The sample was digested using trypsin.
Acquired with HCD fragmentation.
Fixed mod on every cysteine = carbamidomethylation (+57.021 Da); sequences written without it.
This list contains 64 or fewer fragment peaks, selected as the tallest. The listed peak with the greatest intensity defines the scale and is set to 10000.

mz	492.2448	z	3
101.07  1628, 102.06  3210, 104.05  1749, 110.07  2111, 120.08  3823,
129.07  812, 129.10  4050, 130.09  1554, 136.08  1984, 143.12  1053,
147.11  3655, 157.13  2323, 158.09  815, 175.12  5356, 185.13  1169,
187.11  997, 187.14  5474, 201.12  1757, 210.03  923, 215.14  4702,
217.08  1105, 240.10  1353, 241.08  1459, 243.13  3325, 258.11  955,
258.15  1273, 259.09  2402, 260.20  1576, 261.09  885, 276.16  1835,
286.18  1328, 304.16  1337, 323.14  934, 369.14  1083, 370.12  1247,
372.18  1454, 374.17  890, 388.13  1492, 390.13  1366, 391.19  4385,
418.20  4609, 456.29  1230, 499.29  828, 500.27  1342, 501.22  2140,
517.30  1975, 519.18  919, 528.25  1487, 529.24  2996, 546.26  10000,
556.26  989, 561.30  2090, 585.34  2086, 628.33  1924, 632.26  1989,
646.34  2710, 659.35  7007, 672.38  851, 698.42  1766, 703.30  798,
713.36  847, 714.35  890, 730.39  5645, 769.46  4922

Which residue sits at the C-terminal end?
It is arginine (R).

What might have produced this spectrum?
IEEEMLALQNER
Confidence in the match: 0.99

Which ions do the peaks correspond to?
546.26 -> y4, 659.35 -> y5, 730.39 -> y6, 175.12 -> y1, 215.14 -> a2, 418.20 -> y3, 243.13 -> b2, 102.06 -> immonium E, 529.24 -> y4-NH3, 501.22 -> b4, 632.26 -> b5, 104.05 -> immonium M, 101.07 -> immonium Q, 388.13 -> internal EEE, 528.25 -> y4-H2O, 372.18 -> b3, 390.13 -> internal EEM, 304.16 -> y2, 370.12 -> internal EEE-H2O, 519.18 -> internal EEEM, 713.36 -> y6-NH3, 158.09 -> y1-NH3

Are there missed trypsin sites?
No site was missed.

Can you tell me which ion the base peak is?
Peak at m/z 546.26, assigned y4: the last 4 residues (QNER), charge 1+.

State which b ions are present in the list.
b2, b3, b4 and b5.